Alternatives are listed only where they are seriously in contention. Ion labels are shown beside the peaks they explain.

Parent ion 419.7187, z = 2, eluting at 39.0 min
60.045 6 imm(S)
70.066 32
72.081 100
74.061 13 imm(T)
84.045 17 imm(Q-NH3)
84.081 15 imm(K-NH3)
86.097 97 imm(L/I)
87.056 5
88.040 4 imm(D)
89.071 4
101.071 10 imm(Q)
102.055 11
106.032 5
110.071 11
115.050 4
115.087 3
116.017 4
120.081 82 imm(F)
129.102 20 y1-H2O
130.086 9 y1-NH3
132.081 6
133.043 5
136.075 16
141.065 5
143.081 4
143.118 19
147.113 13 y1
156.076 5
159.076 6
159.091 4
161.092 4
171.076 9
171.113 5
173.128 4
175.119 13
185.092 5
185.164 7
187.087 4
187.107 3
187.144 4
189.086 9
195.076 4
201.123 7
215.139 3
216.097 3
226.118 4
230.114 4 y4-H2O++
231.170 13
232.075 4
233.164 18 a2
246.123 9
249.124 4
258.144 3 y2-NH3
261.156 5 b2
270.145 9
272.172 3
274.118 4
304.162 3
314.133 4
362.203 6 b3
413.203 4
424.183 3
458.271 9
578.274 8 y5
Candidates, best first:
1. FLTDSQK	60%
2. none of these	40%
Observed mass: 837.423 Da

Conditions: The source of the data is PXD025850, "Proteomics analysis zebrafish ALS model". Taxonomy: Danio rerio. Proteomics of 6 day old zebrafish larvae comparing a stable C9orf72 knockdown line (C9-miR, synthetic miRNA) with wild-type siblings. The study asks how reduced C9orf72 function alters the larval proteome in an ALS/FTD model. The sample: material: whole larvae; time: 6 days post fertilization. The proteins were cleaved with trypsin. The instrument was Q Exactive.